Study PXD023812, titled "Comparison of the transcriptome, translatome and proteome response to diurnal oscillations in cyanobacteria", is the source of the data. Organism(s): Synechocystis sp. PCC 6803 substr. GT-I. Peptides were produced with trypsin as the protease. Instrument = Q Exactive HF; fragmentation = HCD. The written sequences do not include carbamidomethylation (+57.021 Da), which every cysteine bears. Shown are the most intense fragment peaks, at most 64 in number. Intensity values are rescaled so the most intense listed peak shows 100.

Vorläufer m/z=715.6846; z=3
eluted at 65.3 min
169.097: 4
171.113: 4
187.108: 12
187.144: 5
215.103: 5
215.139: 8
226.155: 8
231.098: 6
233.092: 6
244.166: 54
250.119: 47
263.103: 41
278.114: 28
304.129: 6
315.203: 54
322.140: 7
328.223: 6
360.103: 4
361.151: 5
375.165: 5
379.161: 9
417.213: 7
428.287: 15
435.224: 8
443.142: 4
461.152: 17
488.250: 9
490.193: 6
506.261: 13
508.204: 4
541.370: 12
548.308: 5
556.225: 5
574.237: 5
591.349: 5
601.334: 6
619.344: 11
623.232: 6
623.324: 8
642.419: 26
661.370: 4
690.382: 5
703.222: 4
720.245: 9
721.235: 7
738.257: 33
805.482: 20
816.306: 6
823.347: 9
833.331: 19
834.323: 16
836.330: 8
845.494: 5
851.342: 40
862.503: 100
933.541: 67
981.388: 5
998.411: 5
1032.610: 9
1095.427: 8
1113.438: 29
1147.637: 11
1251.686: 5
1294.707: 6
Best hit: NYTEDDIFDVAGYTLIAPK, probability 0.99
Calculated mass: 2144.0314 Da
Error: +0.3 ppm
Protein: Photosystem II extrinsic protein V (psbV, Q55013)
Protein positions: 131-149
Neutral mass: 2144.032 Da
Order not shown by the fragments: N1-Y2, P18-K19
What each peak is: 169.097 = internal AP | 171.113 = internal VA | 187.108 = internal DV-CO | 187.144 = internal TL-CO | 215.103 = internal DV | 215.139 = internal TL | 226.155 = y2-H2O | 231.098 = internal TE | 244.166 = y2 | 250.119 = a2 | 263.103 = internal FD | 278.114 = b2 | 304.129 = internal GYT-H2O | 315.203 = y3 | 322.140 = internal GYT | 328.223 = internal TLI | 360.103 = internal EDD | 361.151 = b3-H2O | 379.161 = b3 | 428.287 = y4 | 435.224 = internal GYTL | 461.152 = internal TEDD | 490.193 = b4-H2O | 508.204 = b4 | 541.370 = y5 | 623.232 = b5 | 642.419 = y6 | 720.245 = b6-H2O | 721.235 = b6-NH3 | 738.257 = b6 | 805.482 = y7 | 823.347 = a7 | 833.331 = b7-H2O | 834.323 = b7-NH3 | 851.342 = b7 | 862.503 = y8 | 933.541 = y9 | 981.388 = b8-NH3 | 998.411 = b8 | 1032.610 = y10 | 1095.427 = b9-H2O | 1113.438 = b9 | 1147.637 = y11 | 1294.707 = y12